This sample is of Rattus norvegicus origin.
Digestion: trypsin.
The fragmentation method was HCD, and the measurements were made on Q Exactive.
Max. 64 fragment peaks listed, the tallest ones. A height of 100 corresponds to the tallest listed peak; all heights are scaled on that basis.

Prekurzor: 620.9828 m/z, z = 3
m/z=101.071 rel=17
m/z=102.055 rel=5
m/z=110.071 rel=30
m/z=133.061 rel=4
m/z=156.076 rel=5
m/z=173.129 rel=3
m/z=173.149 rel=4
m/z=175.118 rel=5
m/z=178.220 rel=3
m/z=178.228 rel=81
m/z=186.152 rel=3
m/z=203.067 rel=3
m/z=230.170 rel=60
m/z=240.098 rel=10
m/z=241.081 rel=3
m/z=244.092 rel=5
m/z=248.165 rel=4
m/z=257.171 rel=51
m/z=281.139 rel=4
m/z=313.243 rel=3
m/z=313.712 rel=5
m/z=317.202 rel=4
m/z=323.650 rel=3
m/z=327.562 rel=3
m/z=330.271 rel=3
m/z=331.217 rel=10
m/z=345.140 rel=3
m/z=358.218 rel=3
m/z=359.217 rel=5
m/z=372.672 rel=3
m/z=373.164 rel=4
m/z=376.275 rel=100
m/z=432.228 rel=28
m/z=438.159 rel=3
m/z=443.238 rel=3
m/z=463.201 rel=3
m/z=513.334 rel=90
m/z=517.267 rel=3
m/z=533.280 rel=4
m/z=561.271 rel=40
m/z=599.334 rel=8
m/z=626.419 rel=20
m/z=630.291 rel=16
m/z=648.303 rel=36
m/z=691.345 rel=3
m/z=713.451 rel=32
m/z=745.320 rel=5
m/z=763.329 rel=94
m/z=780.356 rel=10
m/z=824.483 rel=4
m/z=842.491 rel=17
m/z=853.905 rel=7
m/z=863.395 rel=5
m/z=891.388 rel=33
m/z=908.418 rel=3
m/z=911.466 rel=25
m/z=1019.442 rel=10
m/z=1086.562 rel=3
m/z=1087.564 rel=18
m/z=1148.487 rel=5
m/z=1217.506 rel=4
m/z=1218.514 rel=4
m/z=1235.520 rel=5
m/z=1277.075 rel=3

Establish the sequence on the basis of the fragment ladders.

Neutral precursor mass: 1859.927 Da, from m/z 620.9828 at charge 3+.

The y series is read from the C-terminus and starts from water plus a proton (19.018):
y1 376.275: +357.257 = K(+229.16)
y2 513.334: +137.059 = H
y3 626.419: +113.085 = L/I
y4 713.451: +87.032 = S
y5 842.491: +129.040 = E
Whole peptide (MH+) minus the last y ion: 1018.44 = an unread stretch

b series read N-terminus first; origin at a proton (1.007):
b1 317.202: +316.195 = S with the terminal +229.16
b2 432.228: +115.026 = D
b3 561.271: +129.043 = E
b4 648.303: +87.032 = S
b5 763.329: +115.026 = D
b6 891.388: +128.059 = Q
b7 1019.442: +128.054 = Q
b8 1148.487: +129.045 = E
b9 1235.520: +87.033 = S
What is left from the last b ion to MH+ less water: 607.40 = an unread stretch

The spectrum is assigned to [+229.1629]-SDESDQQESLHK[+229.1629], calculated mass 1859.927 Da. Telling L from I takes more than these masses.

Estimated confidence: very strong
Assigned peaks: [(101.07, "Imm-Q"), (102.06, "Imm-E"), (110.07, "Imm-H"), (203.07, "SD internal"), (230.17, "intact tag"), (244.09, "DQ internal"), (257.17, "y2²⁺"), (313.71, "y3²⁺"), (317.20, "b1"), (345.14, "QES internal"), (376.28, "y1"), (432.23, "b2"), (513.33, "y2"), (533.28, "a3"), (561.27, "b3"), (626.42, "y3"), (630.29, "b4-H2O"), (648.30, "b4"), (713.45, "y4"), (745.32, "b5-H2O"), (763.33, "b5"), (824.48, "y5-H2O"), (842.49, "y5"), (863.40, "a6"), (891.39, "b6"), (1019.44, "b7"), (1148.49, "b8"), (1217.51, "b9-H2O"), (1218.51, "b9-H2O 13C"), (1235.52, "b9")]